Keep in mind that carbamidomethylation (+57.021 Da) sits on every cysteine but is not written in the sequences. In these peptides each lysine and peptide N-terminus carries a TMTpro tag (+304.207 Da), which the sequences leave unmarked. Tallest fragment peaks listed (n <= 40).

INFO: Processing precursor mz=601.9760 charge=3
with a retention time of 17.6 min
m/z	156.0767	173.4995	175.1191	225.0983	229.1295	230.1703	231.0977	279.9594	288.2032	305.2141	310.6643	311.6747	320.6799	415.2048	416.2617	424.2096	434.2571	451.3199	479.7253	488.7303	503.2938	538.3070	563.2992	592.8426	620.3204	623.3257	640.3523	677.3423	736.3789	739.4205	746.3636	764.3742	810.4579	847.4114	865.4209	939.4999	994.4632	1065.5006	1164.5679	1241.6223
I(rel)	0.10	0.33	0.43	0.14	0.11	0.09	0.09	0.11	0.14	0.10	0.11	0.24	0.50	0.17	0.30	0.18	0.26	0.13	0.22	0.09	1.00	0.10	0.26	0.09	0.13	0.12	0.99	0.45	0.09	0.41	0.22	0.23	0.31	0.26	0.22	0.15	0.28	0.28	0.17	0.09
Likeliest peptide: EEGGSTEAVHSGLAR
Posterior probability: 99%
Modified residues: only the fixed ones
Monoisotopic mass: 1802.9083 Da
Share of listed intensity explained: 81%
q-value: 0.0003
Neutral mass: 1802.906 Da
What each peak is: y5 = 503.2938, y6 = 640.3523, y6(2+) = 320.6799, b4 = 677.3423, y1 = 175.1191, y7 = 739.4205, y8 = 810.4579, y4 = 416.2617, b8 = 1065.5006, b7 = 994.4632, b1 = 434.2571, b6-H2O = 847.4114, b2 = 563.2992, y6-H2O(2+) = 311.6747, b5 = 764.3742, b5-H2O = 746.3636, b6 = 865.4209, b9 = 1164.5679, y9 = 939.4999, int(HS) = 225.0983, b3 = 620.3204, y6-NH3 = 623.3257, y2-NH3 = 229.1295, cleaved tag = 305.2141, y13 = 1241.6223, int(TE) = 231.0977, a5 = 736.3789

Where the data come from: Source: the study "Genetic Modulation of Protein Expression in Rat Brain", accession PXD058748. Origin (species): Rattus norvegicus. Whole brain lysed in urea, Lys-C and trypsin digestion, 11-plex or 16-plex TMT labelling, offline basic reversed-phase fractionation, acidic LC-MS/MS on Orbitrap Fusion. Digestion: trypsin. The mass spectrometer used was Orbitrap Fusion, with HCD as the fragmentation method.